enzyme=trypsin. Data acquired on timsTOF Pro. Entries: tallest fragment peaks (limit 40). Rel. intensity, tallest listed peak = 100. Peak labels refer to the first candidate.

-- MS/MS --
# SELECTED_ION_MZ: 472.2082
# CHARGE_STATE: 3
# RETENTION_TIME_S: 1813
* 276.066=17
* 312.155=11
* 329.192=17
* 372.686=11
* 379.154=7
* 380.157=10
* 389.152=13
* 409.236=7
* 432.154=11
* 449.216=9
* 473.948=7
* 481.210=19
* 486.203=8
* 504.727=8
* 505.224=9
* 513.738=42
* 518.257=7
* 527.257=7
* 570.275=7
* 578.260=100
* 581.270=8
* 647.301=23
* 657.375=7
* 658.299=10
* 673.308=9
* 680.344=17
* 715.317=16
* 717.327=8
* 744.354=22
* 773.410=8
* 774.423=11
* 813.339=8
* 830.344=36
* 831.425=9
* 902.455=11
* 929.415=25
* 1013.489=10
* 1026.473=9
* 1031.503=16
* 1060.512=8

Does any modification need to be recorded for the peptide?
Yes, it bears carbamidomethylation on C1 and carbamidomethylation on C10.

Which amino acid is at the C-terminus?
K (lysine).

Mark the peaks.
- y4, 481.21
- y5 +P, 578.26
- y6 +H, 715.32
- y7 +D, 830.34
- y8 +V, 929.42
- y9 +P, 1026.47
- y9(2+), 513.74
- y10(2+) +L, 570.28
- b2 +C[Carbamidomethyl]D, 276.07
- b3 +L, 389.15
- b4 +P, 486.20
- y9-18(2+), 504.73
- y9-17(2+), 505.22
- int PVD, 312.16
- int PSC[Carbamidomethyl]S, 432.15
- int PVDH, 449.22

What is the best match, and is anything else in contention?
- C[Carbamidomethyl]DLPVDHPSC[Carbamidomethyl]SK	firm

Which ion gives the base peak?
It is y5 at m/z 578.260: the last 5 residues (PSCSK), charge 1+.

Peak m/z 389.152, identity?
mz=389.152; ion=b3; description=the first 3 residues (CDL), charge 1+

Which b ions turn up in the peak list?
b2, b3 and b4.